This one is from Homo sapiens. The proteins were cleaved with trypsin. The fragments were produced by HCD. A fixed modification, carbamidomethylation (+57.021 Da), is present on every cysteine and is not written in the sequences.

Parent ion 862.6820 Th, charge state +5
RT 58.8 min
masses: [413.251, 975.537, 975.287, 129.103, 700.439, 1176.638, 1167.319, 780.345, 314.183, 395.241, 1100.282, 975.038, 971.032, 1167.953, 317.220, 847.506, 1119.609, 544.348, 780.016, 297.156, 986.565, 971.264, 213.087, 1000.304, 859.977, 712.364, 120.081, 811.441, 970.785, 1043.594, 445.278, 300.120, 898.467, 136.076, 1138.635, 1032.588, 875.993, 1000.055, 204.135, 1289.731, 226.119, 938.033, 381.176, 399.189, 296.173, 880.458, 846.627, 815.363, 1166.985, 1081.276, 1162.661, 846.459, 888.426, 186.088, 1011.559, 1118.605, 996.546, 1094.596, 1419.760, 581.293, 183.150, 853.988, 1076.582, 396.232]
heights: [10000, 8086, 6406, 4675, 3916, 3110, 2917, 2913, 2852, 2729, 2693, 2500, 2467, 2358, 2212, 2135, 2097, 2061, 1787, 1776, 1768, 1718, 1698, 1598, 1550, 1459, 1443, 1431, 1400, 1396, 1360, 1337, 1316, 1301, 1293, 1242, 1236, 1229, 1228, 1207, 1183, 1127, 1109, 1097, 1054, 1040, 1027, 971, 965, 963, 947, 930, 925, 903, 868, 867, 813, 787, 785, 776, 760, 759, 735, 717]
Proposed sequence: ANKVPDSVSLGNGIWELKREEITLLKELGSGQFGVVQLGK
Confidence: 99%
Alternatives: none close
Chemical formula: C193H318N52O59
Calculated mass: 4308.3482 Da
Share of listed intensity explained: 55%
Backbone bonds with an ion: 20 of 39
From protein: Cytoplasmic tyrosine-protein kinase BMX (BMX, P51813)
Protein's organism: Homo sapiens
Measured neutral mass: 4308.374 Da
Stretches of unproven order: A1-N2, P5-S7, N12-I14, W15-T23, L24-E27, G31-Q32, G34-V35, G39-K40
Marked peaks:
ion	m/z
y2	204.135
y3	317.220
y4	445.278
y5	544.348
y7	700.439
y8	847.506
y10	1032.588
y11	1119.609
y12	1176.638
y13	1289.731
y26³⁺	986.565
y29³⁺	1081.276
y30³⁺	1100.282
y32³⁺	1166.985
b2	186.088
b3	314.183
b4	413.251
b7	712.364
b8	811.441
b9	898.467
b10	1011.559
b23³⁺	846.459
y1-H2O	129.103
b3-H2O	296.173
b3-NH3	297.156
b4-H2O	395.241
b9-H2O	880.458
internal PD	213.087
internal PDS	300.120
internal VPDS	399.189
Imm-F	120.081
y32³⁺ 13C	1167.319